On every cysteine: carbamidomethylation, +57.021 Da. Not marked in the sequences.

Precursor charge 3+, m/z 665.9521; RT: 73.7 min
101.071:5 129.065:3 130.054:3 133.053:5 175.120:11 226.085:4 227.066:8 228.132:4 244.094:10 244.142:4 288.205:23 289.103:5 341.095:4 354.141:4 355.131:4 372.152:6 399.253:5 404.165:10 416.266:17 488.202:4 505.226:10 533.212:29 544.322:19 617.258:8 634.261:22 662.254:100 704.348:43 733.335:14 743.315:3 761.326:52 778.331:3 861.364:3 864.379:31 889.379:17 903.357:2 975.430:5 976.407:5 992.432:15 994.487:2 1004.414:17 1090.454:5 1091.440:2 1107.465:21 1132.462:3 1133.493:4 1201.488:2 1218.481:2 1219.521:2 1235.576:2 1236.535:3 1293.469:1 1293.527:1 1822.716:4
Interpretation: RSCEEVQDQCCQQLR, probability 0.99
Chemical formula: C75H126N28O30S3
Calculated monoisotopic mass: 1994.8357 Da
Bond coverage: 13 of 14
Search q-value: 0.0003
Measured neutral mass: 1994.834 Da
Fragment matches:
101.071  immonium Q
175.120  y1
228.132  int VQ
244.094  int QD
244.142  b2
288.205  y2
372.152  int QDQ
404.165  b3
416.266  y3
488.202  y7-NH3++
533.212  b4
544.322  y4
634.261  a5
662.254  b5
704.348  y5
743.315  b6-H2O
761.326  b6
864.379  y6
889.379  b7
975.430  y7-NH3
976.407  a8
992.432  y7
1004.414  b8
1090.454  y8-NH3
1107.465  y8
1132.462  b9
1218.481  y9-NH3
1822.716  y14-NH3

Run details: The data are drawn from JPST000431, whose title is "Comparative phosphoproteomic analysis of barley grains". Conditions of this sample: organism: Hordeum vulgare; material: seed embryo; extract: phosphopeptide enrichment (HAMMOC). For digestion, trypsin was used. The measurements were made on TripleTOF 5600.